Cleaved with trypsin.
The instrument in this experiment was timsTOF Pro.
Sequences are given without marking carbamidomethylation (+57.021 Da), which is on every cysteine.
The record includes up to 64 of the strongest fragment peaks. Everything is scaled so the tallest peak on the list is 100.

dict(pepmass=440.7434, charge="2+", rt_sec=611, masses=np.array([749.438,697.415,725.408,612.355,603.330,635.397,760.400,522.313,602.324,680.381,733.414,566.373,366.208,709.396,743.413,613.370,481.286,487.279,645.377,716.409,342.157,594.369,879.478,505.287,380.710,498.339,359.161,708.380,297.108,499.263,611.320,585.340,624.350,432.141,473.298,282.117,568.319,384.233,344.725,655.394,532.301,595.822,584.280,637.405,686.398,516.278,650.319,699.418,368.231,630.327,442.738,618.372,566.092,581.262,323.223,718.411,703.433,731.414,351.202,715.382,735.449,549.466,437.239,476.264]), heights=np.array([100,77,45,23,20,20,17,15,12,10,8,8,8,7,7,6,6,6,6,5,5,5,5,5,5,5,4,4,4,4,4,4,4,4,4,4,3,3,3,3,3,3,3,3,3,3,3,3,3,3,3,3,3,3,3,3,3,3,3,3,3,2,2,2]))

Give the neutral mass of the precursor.
Neutral mass: 879.472 Da; formula: (m/z − 1.00728) × 2.

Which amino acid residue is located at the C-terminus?
It is histidine (H).

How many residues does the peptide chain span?
Length: 7 residues.

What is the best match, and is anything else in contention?
MNIRPLH, almost certain

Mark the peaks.
749.438 → y6
697.415 → a6
725.408 → b6
635.397 → y5
522.313 → y4
366.208 → y3
481.286 → int(NIRP)
505.287 → y4-17
708.380 → b6-17
384.233 → int(NIR)
618.372 → y5-17

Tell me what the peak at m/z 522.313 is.
That peak, m/z 522.313, is y4: the last 4 residues (RPLH), charge 1+.

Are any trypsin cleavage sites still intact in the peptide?
None were missed.

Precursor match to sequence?
Error in ppm: -3.0 (calculated m/z 440.7447).

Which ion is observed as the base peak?
The peak at m/z 749.438 is assigned to y6, which represents the last 6 residues (NIRPLH), charge 1+.